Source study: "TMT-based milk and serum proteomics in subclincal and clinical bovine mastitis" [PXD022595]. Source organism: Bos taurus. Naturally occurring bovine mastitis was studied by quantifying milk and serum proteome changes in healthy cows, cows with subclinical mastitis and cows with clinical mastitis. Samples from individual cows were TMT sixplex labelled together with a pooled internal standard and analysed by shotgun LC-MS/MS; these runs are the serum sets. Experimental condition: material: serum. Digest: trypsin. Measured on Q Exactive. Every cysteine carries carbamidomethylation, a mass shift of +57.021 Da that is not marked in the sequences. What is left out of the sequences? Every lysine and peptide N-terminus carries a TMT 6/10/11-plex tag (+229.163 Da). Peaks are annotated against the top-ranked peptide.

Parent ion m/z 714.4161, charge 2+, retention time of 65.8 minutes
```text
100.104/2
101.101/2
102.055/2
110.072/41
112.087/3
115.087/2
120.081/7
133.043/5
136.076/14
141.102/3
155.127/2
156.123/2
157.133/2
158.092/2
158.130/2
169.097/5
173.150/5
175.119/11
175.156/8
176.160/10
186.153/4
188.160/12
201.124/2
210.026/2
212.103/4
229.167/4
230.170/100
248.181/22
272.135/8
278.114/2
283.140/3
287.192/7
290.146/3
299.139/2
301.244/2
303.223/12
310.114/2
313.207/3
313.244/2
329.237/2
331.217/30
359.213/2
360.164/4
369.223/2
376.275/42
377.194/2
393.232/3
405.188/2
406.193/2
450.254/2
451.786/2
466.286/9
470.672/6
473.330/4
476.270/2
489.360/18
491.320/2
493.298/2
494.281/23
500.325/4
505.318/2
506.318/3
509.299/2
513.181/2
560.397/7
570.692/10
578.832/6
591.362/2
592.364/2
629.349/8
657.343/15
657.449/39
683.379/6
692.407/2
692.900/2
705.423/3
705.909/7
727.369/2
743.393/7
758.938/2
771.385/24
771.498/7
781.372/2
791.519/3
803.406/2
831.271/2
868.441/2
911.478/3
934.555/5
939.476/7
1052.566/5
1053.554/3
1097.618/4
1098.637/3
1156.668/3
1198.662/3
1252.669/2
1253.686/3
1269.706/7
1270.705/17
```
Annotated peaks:
intact tag	230.17
y1	376.28
y4	657.45
b1	331.22
b4	771.39
b2	494.28
y2	489.36
b3	657.34
imm(Y)	136.08
a1	303.22
a2	466.29
a3	629.35
y5	771.50
precursor-NH3^2	705.91
a4	743.39
b6	939.48
y3	560.40
b7	1052.57
y6	934.56
y7	1097.62
a6	911.48
int(NPA)	283.14
b2-H2O	476.27
b5	868.44
Best hit: TYYNPALK (very strong, 99%)
Chemical formula: C62[13C]8H108N12[15N]2O17 | Monoisotopic mass: 1426.8226 Da | Precursor error: -3.5 ppm | Share of listed intensity explained: 55% | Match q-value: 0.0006 | Observed mass: 1426.818 Da | Specificity: one end was not made by the enzyme | Residues the ladder does not order: none